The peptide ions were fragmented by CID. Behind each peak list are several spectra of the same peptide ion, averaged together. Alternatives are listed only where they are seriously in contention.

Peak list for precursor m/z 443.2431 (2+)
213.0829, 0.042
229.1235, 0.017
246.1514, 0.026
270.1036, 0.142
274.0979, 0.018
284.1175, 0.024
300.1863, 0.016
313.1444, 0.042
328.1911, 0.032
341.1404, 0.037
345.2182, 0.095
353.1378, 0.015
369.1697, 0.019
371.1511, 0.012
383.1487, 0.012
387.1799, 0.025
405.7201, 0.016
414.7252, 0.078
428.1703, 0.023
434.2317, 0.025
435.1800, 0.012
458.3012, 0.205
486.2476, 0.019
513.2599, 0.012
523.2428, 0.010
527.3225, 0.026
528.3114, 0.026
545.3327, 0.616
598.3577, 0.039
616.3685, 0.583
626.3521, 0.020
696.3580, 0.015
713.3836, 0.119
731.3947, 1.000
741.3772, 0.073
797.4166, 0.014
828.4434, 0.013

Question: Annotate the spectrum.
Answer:
213.0829	int(PD)
229.1235	y2-NH3
246.1514	y2
270.1036	b3
274.0979	int(DAS)
284.1175	int(PDA)
300.1863	int(SLV)
313.1444	a4
328.1911	y3-NH3
341.1404	b4
345.2182	y3
371.1511	int(PDAS)
387.1799	int(DASL)
405.7201	y8-H2O++
414.7252	y8++
428.1703	b5
434.2317	parent-H2O++
458.3012	y4
523.2428	b6-H2O
527.3225	y5-H2O
545.3327	y5
598.3577	y6-H2O
616.3685	y6
713.3836	y7-H2O
731.3947	y7
828.4434	y8

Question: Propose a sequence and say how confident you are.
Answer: GPDASLVAR
Estimated confidence: 99%

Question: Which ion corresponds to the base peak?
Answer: m/z: 731.3947 | Ion: y7 | Description: the last 7 residues (DASLVAR), charge 1+

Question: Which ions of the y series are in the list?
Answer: y2, y3, y4, y5, y6, y7 and y8.

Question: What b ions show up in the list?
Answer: b3, b4 and b5.

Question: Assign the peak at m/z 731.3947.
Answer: m/z 731.3947 corresponds to y7, i.e. the last 7 residues (DASLVAR), charge 1+.